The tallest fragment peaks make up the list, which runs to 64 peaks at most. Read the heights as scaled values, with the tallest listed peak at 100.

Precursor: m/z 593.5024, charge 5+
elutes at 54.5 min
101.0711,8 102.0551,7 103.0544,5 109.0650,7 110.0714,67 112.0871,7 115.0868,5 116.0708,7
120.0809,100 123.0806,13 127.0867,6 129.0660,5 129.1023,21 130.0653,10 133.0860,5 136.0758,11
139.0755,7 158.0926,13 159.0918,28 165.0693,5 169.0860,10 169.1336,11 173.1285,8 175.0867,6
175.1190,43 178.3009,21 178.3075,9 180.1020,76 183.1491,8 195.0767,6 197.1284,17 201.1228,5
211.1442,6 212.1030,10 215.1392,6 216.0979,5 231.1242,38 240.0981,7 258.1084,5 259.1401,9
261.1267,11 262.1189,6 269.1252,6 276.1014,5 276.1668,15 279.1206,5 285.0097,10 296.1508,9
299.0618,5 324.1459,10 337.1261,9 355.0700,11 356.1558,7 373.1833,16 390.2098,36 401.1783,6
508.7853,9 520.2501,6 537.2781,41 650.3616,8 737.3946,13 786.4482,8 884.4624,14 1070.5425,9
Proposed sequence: LM[Oxidation]QELNDERLLEQKHWFSLFNTR (90%)
PTMs: oxidation on M2; Chemical formula: C132H203N37O39S; Mass error: -0.1 ppm; Matched intensity: 58%; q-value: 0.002; Precursor neutral mass: 2962.476 Da
Peak assignments:
101.0711,8(immonium Q) 102.0551,7(immonium E) 103.0544,5(unassigned) 109.0650,7(unassigned) 110.0714,67(immonium H) 112.0871,7(immonium R-NH3) 115.0868,5(unassigned) 116.0708,7(unassigned)
120.0809,100(immonium F) 123.0806,13(unassigned) 127.0867,6(unassigned) 129.0660,5(unassigned) 129.1023,21(unassigned) 130.0653,10(unassigned) 133.0860,5(unassigned) 136.0758,11(unassigned)
139.0755,7(unassigned) 158.0926,13(y1-NH3) 159.0918,28(immonium W) 165.0693,5(unassigned) 169.0860,10(unassigned) 169.1336,11(unassigned) 173.1285,8(int(SL-CO)) 175.0867,6(unassigned)
175.1190,43(y1) 178.3009,21(unassigned) 178.3075,9(unassigned) 180.1020,76(unassigned) 183.1491,8(unassigned) 195.0767,6(unassigned) 197.1284,17(b2-CH4SO) 201.1228,5(int(SL))
211.1442,6(unassigned) 212.1030,10(unassigned) 215.1392,6(unassigned) 216.0979,5(int(NT)) 231.1242,38(unassigned) 240.0981,7(int(QE-H2O)) 258.1084,5(int(QE)) 259.1401,9(y2-NH3)
261.1267,11(b2) 262.1189,6(int(FN)) 269.1252,6(unassigned) 276.1014,5(int(M[Oxidation]Q)) 276.1668,15(y2) 279.1206,5(unassigned) 285.0097,10(unassigned) 296.1508,9(int(HW-CO))
299.0618,5(unassigned) 324.1459,10(int(HW)) 337.1261,9(unassigned) 355.0700,11(unassigned) 356.1558,7(unassigned) 373.1833,16(y3-NH3) 390.2098,36(y3) 401.1783,6(int(DER))
508.7853,9(unassigned) 520.2501,6(y4-NH3) 537.2781,41(y4) 650.3616,8(y5) 737.3946,13(y6) 786.4482,8(unassigned) 884.4624,14(y7) 1070.5425,9(y8)

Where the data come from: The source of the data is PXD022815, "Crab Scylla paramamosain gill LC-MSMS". The sample derives from Scylla paramamosain. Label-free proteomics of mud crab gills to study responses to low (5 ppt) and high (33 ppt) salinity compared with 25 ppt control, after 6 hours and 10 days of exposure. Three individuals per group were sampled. The sample was digested using trypsin. The spectra come from Orbitrap Fusion Lumos, and fragmentation was by HCD.